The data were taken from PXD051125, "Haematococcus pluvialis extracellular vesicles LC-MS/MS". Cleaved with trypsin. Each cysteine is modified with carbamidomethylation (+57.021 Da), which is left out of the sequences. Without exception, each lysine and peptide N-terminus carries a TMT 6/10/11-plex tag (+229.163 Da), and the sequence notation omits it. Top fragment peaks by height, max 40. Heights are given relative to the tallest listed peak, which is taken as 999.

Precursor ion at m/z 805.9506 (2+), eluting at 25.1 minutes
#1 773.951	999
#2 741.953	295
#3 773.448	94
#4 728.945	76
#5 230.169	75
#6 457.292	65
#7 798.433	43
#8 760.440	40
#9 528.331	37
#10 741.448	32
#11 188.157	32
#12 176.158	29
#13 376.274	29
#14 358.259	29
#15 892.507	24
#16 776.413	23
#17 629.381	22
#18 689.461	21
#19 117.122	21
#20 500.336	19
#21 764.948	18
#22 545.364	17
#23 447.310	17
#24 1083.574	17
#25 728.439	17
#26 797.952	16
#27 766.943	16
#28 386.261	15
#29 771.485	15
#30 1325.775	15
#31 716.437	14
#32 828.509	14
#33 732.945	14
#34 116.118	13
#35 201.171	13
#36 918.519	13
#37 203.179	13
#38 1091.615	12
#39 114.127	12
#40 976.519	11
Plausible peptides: {"GVAATM[Oxidation]M[Oxidation]GALAK": "fairly confident"}
Theoretical neutral mass: 1609.8937 Da | Precursor mass error: -4.4 ppm | Share of listed intensity explained: 60%
Ions assigned:
#1 773.951	999 parent-64^2
#2 741.953	295 none
#3 773.448	94 none
#4 728.945	76 none
#5 230.169	75 intact tag
#6 457.292	65 b3
#7 798.433	43 none
#8 760.440	40 none
#9 528.331	37 b4
#10 741.448	32 none
#11 188.157	32 none
#12 176.158	29 none
#13 376.274	29 y1
#14 358.259	29 a2
#15 892.507	24 none
#16 776.413	23 b6
#17 629.381	22 b5
#18 689.461	21 none
#19 117.122	21 none
#20 500.336	19 a4
#21 764.948	18 none
#22 545.364	17 none
#23 447.310	17 y2
#24 1083.574	17 y8
#25 728.439	17 none
#26 797.952	16 none
#27 766.943	16 none
#28 386.261	15 b2
#29 771.485	15 y6-64
#30 1325.775	15 none
#31 716.437	14 none
#32 828.509	14 none
#33 732.945	14 none
#34 116.118	13 none
#35 201.171	13 none
#36 918.519	13 y7-64
#37 203.179	13 none
#38 1091.615	12 none
#39 114.127	12 none
#40 976.519	11 none